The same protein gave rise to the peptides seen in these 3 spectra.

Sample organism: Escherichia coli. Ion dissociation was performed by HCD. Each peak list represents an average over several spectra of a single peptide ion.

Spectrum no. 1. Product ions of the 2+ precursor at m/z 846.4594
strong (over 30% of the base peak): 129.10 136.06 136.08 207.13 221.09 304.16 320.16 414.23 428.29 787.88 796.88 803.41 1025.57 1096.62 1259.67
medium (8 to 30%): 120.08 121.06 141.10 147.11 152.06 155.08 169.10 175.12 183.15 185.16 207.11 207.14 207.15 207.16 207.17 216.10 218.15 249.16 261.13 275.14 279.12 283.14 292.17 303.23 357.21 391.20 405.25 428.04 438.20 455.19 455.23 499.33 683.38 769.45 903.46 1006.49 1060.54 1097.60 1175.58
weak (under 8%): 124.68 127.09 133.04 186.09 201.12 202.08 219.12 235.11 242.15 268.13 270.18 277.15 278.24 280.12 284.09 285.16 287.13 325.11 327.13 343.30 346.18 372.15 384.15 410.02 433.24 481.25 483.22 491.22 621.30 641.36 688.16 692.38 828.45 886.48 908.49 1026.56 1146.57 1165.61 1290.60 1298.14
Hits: {"YGVIYAGAQKNIGPAGL": "secure"}
Assigned peaks:
- y4, 357.21
- y5, 414.23
- y7, 641.36
- y8, 769.45
- y11, 1025.57
- y12, 1096.62
- y13, 1259.67
- b2, 221.09
- b3, 320.16
- b4, 433.24
- b11, 1165.61
- y3-18, 242.15
- a3, 292.17
- a4, 405.25
- int GVI, 270.18
- int GPAG, 283.14
- int NIG, 285.16
- imm(Y), 136.08

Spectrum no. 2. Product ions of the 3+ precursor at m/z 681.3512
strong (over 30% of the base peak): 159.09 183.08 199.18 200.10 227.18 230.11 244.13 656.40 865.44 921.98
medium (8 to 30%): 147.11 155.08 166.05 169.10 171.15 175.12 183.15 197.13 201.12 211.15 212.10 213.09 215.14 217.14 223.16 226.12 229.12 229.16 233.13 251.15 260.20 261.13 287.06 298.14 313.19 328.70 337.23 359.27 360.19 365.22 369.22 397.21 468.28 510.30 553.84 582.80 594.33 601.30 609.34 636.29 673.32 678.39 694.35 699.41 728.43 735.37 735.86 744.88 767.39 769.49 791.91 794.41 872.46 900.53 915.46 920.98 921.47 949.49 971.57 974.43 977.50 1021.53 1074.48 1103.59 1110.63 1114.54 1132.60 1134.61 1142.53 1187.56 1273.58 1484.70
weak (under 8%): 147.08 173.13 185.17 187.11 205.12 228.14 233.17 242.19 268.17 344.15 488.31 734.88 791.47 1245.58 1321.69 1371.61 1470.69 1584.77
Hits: {"AQIFNFSSGPAMLPAEVLK with a sodium ion in place of a proton (+21.982 Da) (unlocalised)": "secure"}
Assigned peaks:
- y1, 147.11
- y2, 260.20
- y3, 359.27
- y4, 510.30
- y6, 678.39
- y7, 791.47
- y13, 1321.69
- y14^2, 734.88
- y15^2, 791.91
- y16^2, 865.44
- y17^2, 921.98
- b2, 200.10
- b3, 313.19
- y2-18, 242.19
- y18-17^2, 977.50
- b2-17, 183.08
- p^2, 1021.53
- int GPA, 226.12
- y14^2 iso1, 735.37

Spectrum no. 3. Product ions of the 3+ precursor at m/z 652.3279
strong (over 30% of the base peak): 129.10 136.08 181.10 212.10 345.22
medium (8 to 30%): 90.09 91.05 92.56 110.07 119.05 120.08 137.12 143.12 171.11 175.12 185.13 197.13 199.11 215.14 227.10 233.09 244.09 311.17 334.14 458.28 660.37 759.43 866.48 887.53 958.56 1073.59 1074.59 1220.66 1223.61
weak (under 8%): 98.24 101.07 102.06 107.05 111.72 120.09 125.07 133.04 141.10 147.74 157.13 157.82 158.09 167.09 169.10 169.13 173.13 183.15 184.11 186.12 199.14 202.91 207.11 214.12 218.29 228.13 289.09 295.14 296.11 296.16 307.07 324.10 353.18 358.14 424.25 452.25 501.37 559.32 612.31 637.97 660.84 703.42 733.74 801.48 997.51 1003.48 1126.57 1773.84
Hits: {"YC(cam)TPNVFDAKVTVDGLR": "secure"}
Assigned peaks:
- y1, 175.12
- y3, 345.22
- y5, 559.32
- y6, 660.37
- y7, 759.43
- y8, 887.53
- y9, 958.56
- y10, 1073.59
- y11, 1220.66
- b2, 324.10
- y1-17, 158.09
- a2, 296.11
- int PNV, 311.17
- int FDA, 334.14
- imm(F), 120.08
- imm(C(cam)), 133.04
- imm(Y), 136.08
- y10 iso1, 1074.59

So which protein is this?
Phosphoserine aminotransferase (serC, P23721).

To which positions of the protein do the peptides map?
AQIFNFSSGPAMLPAEVLK (2-20), YCTPNVFDAKVTVDGLR (113-129), YGVIYAGAQKNIGPAGL (189-205).

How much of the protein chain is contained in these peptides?
15% of the sequence (53 out of 362 residues).